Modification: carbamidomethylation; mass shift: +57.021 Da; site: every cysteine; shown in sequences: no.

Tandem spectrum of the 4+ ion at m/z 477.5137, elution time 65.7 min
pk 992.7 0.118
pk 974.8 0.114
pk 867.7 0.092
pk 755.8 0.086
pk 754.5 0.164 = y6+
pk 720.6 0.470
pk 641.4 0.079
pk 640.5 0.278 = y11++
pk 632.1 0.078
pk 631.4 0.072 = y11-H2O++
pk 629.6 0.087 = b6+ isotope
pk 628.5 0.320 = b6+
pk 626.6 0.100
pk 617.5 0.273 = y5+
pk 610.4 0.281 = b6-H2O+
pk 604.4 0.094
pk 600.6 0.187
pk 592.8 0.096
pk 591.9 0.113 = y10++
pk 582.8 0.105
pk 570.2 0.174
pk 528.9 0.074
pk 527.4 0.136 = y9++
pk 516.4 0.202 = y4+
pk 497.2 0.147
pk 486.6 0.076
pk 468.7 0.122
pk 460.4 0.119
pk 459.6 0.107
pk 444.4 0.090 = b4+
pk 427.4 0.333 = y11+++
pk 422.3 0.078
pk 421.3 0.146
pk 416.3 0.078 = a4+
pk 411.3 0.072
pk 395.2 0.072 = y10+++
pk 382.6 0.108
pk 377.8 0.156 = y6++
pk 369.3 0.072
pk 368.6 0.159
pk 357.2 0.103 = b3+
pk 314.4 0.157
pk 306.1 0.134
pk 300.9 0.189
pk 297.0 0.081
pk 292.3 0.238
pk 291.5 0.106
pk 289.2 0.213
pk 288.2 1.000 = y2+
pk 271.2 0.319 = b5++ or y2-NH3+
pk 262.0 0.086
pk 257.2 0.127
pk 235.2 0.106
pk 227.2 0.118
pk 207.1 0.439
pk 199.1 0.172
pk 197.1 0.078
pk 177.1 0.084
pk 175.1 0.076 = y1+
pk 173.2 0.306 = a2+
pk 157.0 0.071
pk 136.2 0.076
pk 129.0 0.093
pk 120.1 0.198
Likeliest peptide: SLRSPSPESVLHTLDLR (confidence 0.99)
Modified residues: none
Theoretical neutral mass: 1906.0272 Da
Precursor error: -0.8 ppm
Backbone bonds with an ion: 10 of 16
Measured neutral mass: 1906.026 Da

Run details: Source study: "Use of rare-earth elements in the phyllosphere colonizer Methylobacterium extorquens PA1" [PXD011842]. The sample material stems from Methylorubrum extorquens PA1. Sample conditions: strain: PA1; material: bacterial cells. The digesting enzyme was trypsin. Acquisition: HCD on Orbitrap Fusion. Fragments were measured at unit resolution, so match them within 0.5 m/z.